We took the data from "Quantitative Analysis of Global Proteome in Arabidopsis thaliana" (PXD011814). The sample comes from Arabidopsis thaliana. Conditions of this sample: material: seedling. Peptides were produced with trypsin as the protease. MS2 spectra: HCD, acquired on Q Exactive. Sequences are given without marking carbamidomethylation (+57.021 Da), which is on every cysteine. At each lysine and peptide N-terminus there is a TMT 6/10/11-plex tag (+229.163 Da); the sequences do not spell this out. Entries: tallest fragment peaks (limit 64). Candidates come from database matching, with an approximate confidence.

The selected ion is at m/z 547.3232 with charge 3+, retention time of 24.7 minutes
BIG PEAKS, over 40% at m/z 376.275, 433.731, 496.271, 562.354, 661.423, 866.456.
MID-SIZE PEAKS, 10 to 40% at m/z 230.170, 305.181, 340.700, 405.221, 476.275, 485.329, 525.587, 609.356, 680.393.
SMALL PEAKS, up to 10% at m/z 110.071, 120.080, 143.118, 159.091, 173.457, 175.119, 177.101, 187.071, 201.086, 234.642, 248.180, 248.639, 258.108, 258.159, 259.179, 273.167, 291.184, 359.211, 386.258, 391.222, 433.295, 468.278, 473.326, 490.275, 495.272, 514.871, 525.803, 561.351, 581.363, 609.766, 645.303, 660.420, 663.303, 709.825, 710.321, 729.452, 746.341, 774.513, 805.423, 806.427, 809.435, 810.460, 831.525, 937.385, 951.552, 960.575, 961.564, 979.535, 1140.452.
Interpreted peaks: 376.275 y1 +K | 562.354 y2 +W | 661.423 y3 +V | 774.513 y4 +I | 831.525 y5 +G | 960.575 y6 +E | 359.211 b1 +E | 496.271 b2 +H | 248.639 b2^2+ | 609.356 b3 +L | 305.181 b3^2+ | 680.393 b4 +A | 340.700 b4^2+ | 809.435 b5 +E | 405.221 b5^2+ | 866.456 b6 +G | 433.731 b6^2+ | 979.535 b7 +I | 490.275 b7^2+ | 273.167 y2-NH3^2+ | 468.278 a2 | 581.363 a3 | 187.071 EG internal | 201.086 AE internal | 258.108 AEG internal | 110.071 H immonium | 159.091 W immonium | 230.170 whole tag
Top hit: EHLAEGIVWK
Confidence: very strong, 99%
Other candidates: none
Mass error: -1.3 ppm | Intensity explained: 78% | Cleavages seen: 9 of 9 | Residues whose order the peaks leave open: none